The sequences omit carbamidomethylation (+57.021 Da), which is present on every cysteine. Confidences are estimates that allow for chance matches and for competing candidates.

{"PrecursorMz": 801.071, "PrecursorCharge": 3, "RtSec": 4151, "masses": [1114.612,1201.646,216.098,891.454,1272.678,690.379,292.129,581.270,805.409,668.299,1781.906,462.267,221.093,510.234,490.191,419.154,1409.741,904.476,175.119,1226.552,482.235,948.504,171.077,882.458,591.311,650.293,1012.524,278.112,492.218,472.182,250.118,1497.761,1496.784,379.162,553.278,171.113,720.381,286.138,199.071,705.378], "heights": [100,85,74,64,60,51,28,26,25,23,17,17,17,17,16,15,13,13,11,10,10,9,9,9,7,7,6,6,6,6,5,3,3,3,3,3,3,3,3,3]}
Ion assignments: 175.119 = y1+ +R, 462.267 = y4+ +SLS, 591.311 = y5+ +E, 690.379 = y6+ +V, 805.409 = y7+ +D, 904.476 = y8+ +V, 1114.612 = y10+ +PL, 1201.646 = y11+ +S, 1272.678 = y12+ +A, 1409.741 = y13+ +H, 705.378 = y13++, 1496.784 = y14+ +S, 1781.906 = y17+ +PTS, 891.454 = y17++, 216.098 = b2+ +TN, 379.162 = b3+ +Y, 882.458 = y17-H2O++, 199.071 = b2-NH3+, 419.154 = b4-NH3+, 490.191 = b5-NH3+, 221.093 = internal YG, 250.118 = internal NY-CO, 278.112 = internal NY, 286.138 = internal PTS, 292.129 = internal YGA, 510.234 = internal PTSSH, 581.270 = internal PTSSHA
Top candidate: TNYGAIPTSSHASPLVDVESLSR [very strong]
Mods: none; Molecular formula: C103H165N29O37; Calculated mass: 2400.1921 Da; Matched intensity: 88%; Bond coverage: 14 of 22; Order not fixed by the main ion series: T1-N2, G4-I6, P7-S9, P14-L15, S20-S22

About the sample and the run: The biological source of the sample is Arabidopsis thaliana. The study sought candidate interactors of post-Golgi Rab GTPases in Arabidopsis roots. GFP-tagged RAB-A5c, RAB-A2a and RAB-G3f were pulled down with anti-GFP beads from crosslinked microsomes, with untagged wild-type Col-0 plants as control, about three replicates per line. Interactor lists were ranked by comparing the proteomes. The proteins underwent trypsin digestion. The experiment used Q Exactive as its mass spectrometer.